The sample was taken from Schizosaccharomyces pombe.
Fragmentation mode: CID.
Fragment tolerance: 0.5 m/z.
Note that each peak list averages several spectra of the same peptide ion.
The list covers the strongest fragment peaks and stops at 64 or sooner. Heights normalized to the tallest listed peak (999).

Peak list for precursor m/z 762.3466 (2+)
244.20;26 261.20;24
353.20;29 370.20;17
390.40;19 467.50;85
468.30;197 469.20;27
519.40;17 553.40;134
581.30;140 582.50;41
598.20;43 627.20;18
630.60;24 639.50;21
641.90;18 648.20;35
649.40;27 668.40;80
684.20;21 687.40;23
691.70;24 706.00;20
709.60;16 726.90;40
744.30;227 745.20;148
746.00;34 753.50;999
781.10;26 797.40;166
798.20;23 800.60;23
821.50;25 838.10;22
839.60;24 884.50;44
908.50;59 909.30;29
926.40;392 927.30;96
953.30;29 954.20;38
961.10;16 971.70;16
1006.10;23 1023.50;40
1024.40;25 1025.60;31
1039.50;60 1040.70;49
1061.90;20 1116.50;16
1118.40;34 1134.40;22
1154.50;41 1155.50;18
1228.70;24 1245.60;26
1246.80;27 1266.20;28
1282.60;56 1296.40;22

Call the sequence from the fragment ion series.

The precursor at m/z 762.3466 with charge 2+ has a neutral mass of 1522.679 Da.

Series: y; read from: C-terminus; start: water plus a proton (19.018):
y2 261.20: +242.18 = a gap that fits E + L/I, or K/Q + N (order open)
y4 553.40: +292.20 = a gap that fits E + Y (order open)
y5 668.40: +115.00 = D
y6 797.40: +129.00 = E
y7 926.40: +129.00 = E
y8 1039.50: +113.10 = L/I
y9 1154.50: +115.00 = D
y10 1282.60: +128.10 = K/Q
What remains between the final y ion and the whole peptide (MH+)? 241.09 = a gap that fits K/Q + L/I (order open)

With a proton (1.007) as the starting point, the b ladder from the N-terminus reads:
b? 370.20: +369.19 = a gap (residues unknown)
b? 1134.40: +764.20 = a gap (residues unknown)
End of the b ladder to MH+ - H2O: 371.28 = a gap (residues unknown)

Given the precursor mass, the b ion at 1134.40 and the y ion at 553.40 break bonds that are 163.11 apart: Y
Given the precursor mass, the b ion at 1134.40 and the y ion at 261.20 break bonds that are 129.09 apart: E

Result: (241.09 Da)(K/Q)DLEEDYE(242.18 Da), incomplete where a mass is shown. Read L as L or I.

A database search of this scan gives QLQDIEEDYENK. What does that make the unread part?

The gap of 241.09 is QL, calculated 241.143.
The gap of 242.18 is NK, calculated 242.138.
Peptide mass: 1522.679 Da (calculated).

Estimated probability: 0.99
Marked peaks: 753.50 precursor-H2O^2; 926.40 y7; 468.30 b4-NH3; 797.40 y6; 581.30 b5-NH3; 553.40 y4; 927.30 y7 isotope; 668.40 y5; 1039.50 y8; 908.50 y7-H2O; 1282.60 y10; 1040.70 y8 isotope; 1154.50 y9; 353.20 b3-NH3; 469.20 b4-NH3 isotope; 1245.60 b10-H2O; 244.20 y2-NH3; 261.20 y2; 1134.40 b9; 1155.50 y9 isotope; 370.20 b3; 1116.50 b9-H2O